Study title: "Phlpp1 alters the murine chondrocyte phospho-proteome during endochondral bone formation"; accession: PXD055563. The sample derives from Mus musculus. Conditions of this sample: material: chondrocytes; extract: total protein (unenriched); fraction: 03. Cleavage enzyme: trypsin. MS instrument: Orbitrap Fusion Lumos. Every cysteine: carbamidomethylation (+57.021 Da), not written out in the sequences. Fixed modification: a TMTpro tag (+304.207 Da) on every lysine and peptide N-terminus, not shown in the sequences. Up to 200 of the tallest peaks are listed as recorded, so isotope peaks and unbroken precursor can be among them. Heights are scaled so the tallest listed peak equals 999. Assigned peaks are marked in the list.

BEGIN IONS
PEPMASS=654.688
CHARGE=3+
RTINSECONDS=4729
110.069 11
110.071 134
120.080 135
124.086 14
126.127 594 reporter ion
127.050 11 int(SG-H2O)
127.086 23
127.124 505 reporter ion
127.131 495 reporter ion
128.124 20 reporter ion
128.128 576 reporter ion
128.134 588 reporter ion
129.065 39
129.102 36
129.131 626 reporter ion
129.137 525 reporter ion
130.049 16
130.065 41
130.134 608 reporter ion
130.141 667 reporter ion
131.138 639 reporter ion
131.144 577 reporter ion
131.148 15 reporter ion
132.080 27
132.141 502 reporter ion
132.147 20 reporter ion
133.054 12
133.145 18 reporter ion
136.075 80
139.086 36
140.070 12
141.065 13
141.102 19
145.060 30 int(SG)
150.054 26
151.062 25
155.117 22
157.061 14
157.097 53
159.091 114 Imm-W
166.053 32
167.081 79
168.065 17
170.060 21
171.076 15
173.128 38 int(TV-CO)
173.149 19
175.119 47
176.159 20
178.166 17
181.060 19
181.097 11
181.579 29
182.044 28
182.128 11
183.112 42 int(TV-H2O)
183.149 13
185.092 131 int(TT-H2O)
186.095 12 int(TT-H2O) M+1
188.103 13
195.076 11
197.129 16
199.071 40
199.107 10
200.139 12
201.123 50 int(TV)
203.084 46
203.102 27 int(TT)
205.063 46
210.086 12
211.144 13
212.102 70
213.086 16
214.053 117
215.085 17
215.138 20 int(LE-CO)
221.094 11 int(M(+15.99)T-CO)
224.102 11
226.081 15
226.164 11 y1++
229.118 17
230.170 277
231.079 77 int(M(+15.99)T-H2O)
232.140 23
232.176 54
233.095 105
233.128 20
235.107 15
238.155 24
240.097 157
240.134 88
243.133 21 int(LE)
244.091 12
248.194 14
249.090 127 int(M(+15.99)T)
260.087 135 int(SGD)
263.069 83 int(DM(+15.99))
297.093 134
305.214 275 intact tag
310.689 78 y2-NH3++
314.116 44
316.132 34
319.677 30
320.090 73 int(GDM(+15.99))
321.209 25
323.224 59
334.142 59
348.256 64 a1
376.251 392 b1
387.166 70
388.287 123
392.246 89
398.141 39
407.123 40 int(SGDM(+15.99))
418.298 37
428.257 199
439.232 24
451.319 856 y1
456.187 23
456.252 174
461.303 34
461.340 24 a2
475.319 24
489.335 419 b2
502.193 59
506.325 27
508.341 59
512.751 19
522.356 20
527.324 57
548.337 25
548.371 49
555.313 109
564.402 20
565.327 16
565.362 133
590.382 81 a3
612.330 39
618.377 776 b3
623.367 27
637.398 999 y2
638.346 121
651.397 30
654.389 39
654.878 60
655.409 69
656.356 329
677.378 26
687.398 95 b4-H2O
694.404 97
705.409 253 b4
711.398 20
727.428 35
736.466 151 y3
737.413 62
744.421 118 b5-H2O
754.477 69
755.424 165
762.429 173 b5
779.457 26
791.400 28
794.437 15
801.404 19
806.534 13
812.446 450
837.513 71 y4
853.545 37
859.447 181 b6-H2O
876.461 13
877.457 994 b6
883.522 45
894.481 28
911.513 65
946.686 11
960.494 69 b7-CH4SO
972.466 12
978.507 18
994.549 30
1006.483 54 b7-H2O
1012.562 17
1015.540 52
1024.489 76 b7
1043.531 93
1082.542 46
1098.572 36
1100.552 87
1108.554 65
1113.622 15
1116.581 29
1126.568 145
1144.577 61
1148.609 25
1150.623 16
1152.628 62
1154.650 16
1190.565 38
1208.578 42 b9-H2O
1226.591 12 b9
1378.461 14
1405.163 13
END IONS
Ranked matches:
#1 ALESGDM(+15.99)TTVWK [99%]
PTMs: oxidation on M7; Calculated mass: 1961.0425 Da; Cleavages seen: 11 of 11; Taxon: Mus musculus; Precursor neutral mass: 1961.042 Da; Order taken from the database: none